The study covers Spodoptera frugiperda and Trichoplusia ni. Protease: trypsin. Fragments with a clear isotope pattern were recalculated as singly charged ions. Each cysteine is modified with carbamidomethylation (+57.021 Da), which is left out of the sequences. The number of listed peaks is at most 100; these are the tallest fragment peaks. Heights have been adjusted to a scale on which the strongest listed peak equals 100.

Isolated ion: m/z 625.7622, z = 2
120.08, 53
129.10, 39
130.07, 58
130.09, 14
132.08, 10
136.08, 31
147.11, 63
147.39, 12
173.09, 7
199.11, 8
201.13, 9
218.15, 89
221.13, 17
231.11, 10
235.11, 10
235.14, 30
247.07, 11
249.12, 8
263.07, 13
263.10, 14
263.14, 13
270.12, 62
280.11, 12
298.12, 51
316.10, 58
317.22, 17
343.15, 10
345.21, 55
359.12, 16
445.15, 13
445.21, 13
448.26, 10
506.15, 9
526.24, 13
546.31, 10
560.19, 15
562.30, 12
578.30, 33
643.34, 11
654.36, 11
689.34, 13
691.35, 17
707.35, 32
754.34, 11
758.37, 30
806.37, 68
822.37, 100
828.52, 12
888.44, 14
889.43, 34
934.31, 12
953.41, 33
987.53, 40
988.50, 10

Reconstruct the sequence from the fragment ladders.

Since the precursor at m/z 625.7622 has charge 2+, its neutral mass is 1249.510 Da.

y ions in order from the C-terminus, measured from water plus a proton (19.018):
y1 147.11: +128.09 = K
y2 218.15: +71.04 = A
y3 317.22: +99.07 = V
y4 448.26: +131.04 = M
y5 562.30: +114.04 = N
y6 691.35: +129.05 = E
y7 806.37: +115.02 = D
y8 953.41: +147.04 = M(+15.99)
Delta (MH+ - last y): 297.11 = a gap that could be C(+57.02) + H

b-ion ladder, read starting at the N-terminus, from a single proton (1.007):
b 298.12: +297.11 = residues left unassigned
b 445.15: +147.03 = M(+15.99)
b 560.19: +115.04 = D
b 934.31: +374.12 = residues left unassigned
Mass difference, last b ion to MH+ minus H2O: 298.20 = residues left unassigned

Reading, N- to C-terminus: <gap 297.11>M(ox)DENMVAK (unresolved stretches are given as masses).

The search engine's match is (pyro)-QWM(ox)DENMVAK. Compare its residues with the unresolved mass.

- (pyro)-QW: calculated 297.111, observed 297.11
The whole peptide comes to 1249.511 Da, against 1249.510 measured.

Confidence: probable
Identified fragments:
129.10	y1-H2O
130.09	y1-NH3
147.11	y1
201.13	y2-NH3
218.15	y2
270.12	a2
280.11	b2-H2O
298.12	b2
317.22	y3
359.12	internal DEN
445.15	b3
448.26	y4
506.15	internal M(ox)DEN
560.19	b4
562.30	y5
691.35	y6
806.37	y7
934.31	b7
953.41	y8